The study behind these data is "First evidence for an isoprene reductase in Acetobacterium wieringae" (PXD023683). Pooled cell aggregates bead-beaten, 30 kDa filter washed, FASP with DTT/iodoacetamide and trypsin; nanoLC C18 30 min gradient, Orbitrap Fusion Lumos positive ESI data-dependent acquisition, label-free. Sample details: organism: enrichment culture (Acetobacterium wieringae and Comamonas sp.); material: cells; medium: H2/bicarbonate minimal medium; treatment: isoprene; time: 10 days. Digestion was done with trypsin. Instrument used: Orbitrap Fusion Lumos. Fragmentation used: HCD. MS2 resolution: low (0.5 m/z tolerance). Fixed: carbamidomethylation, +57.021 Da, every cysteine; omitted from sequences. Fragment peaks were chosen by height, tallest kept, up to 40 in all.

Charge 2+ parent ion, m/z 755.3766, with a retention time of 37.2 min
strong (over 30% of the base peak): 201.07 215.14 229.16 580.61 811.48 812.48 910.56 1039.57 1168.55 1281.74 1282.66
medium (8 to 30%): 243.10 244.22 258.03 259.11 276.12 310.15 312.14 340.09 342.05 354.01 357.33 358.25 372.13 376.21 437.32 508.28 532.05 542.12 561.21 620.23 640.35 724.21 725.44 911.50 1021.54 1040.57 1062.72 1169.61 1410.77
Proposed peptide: VELEEVSYWVEK (confidence 0.99)
Modifications: none
Monoisotopic mass: 1508.7399 Da
Precursor error: -0.8 ppm
Bonds covered: 9 of 11
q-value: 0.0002
Precursor neutral mass: 1508.739 Da
Stretches of unproven order: W9-V10, E11-K12
Annotation: 276.12 = y2; 561.21 = y4; 724.21 = y5; 811.48 = y6; 910.56 = y7; 1039.57 = y8; 1168.55 = y9; 1281.74 = y10; 1410.77 = y11; 229.16 = b2; 342.05 = b3; 258.03 = y2-H2O; 357.33 = y3-H2O; 358.25 = y3-NH3; 1021.54 = y8-H2O; 201.07 = a2; 812.48 = y6 M+1; 911.50 = y7 M+1; 1040.57 = y8 M+1; 1169.61 = y9 M+1